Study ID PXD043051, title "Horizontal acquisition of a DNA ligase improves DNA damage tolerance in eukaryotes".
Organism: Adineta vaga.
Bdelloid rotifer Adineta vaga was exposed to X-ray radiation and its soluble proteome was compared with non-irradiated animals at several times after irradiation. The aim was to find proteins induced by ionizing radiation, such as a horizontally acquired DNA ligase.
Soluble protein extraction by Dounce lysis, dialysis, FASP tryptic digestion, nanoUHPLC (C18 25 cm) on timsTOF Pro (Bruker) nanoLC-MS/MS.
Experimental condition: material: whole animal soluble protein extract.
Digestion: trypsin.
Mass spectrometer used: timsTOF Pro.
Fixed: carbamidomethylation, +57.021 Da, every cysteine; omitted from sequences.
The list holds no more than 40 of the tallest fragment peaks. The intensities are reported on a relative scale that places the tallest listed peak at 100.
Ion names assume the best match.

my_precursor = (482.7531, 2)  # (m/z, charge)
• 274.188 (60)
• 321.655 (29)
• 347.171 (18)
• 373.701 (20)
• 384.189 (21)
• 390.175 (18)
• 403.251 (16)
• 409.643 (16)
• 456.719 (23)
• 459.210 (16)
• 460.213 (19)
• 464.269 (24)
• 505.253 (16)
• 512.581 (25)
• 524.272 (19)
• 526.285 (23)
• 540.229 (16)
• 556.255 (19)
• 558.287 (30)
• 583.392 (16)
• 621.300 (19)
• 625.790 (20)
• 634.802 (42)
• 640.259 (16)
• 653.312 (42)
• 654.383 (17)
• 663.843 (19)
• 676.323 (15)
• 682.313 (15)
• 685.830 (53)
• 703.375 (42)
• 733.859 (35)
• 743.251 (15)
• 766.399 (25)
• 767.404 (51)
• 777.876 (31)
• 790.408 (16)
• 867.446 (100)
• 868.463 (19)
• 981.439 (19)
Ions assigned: 524.272 [y4], 653.312 [y5 +E], 766.399 [y6 +I], 867.446 [y7 +T]
Best hit: PTIEDVYK
Posterior probability: 0.99
Runners-up: -
Modifications: none
Calculated mass: 963.4913 Da
Precursor error: +0.3 ppm
Matched intensity: 18%
Bonds covered: 4 of 7
Stretches of unproven order: D5-K8